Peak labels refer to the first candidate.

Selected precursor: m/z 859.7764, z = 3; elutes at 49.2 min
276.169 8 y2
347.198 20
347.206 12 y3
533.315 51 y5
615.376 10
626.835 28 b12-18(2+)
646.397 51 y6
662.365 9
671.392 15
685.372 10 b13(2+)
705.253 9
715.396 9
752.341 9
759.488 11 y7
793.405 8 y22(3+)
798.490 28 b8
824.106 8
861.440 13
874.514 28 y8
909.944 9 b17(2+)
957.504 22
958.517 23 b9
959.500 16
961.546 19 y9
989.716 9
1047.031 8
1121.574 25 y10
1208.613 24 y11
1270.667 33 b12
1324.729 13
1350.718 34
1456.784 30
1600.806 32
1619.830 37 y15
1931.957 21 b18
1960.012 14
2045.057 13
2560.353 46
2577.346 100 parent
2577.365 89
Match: AKTALELAC[Carbamidomethyl]PNTVSC[Carbamidomethyl]SDIISVATR
Probability: 90%
Lower-ranked matches: none in contention
Formula: C107H185N31O38S2
Mass error: +5.3 ppm
Explained intensity: 55%
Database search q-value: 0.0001

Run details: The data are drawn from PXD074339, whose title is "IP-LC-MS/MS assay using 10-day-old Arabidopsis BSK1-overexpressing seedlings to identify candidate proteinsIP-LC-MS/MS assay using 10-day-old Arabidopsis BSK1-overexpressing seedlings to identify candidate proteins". The specimen is from Arabidopsis thaliana. Sample details: material: seedlings; time: 10 days; extract: anti-GFP immunoprecipitation. Protease: trypsin. Which instrument and fragmentation? timsTOF Pro and CID.